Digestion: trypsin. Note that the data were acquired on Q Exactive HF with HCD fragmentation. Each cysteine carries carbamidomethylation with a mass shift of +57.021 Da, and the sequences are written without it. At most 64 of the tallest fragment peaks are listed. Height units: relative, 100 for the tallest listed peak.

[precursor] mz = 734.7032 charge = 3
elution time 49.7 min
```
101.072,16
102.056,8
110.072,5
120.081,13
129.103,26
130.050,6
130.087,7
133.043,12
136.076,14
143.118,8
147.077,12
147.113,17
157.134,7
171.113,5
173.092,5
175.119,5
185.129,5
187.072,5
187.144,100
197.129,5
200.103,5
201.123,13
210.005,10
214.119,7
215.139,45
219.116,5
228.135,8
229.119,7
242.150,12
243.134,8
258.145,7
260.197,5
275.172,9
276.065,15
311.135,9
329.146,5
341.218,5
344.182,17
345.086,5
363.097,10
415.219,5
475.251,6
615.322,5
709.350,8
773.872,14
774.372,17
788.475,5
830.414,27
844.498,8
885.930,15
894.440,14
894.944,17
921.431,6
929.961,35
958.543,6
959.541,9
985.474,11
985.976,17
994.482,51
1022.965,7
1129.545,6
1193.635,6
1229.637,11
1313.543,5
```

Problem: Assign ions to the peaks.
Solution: 147.113 (y1 +K) | 275.172 (y2 +Q) | 475.251 (y4 +AE) | 709.350 (y12^2) | 773.872 (y13^2 +E) | 830.414 (y14^2 +L) | 894.440 (y15^2 +Q) | 929.961 (y16^2 +A) | 994.482 (y17^2 +E) | 215.139 (b2 +TL) | 344.182 (b3 +E) | 415.219 (b4 +A) | 129.103 (y1-H2O) | 130.087 (y1-NH3) | 258.145 (y2-NH3) | 885.930 (y15-NH3^2) | 985.976 (y17-NH3^2) | 197.129 (b2-H2O) | 187.144 (a2) | 200.103 (int. AQ) | 242.150 (int. QL) | 243.134 (int. LE) | 311.135 (int. EAQ-H2O) | 329.146 (int. EAQ) | 101.072 (Q immonium) | 102.056 (E immonium) | 774.372 (y13^2 isotope) | 894.944 (y15^2 isotope)

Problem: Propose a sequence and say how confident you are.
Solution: TLEAQLEEAEERAEKAEQK (99%)

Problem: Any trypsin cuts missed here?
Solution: 2 (after R12 and K15).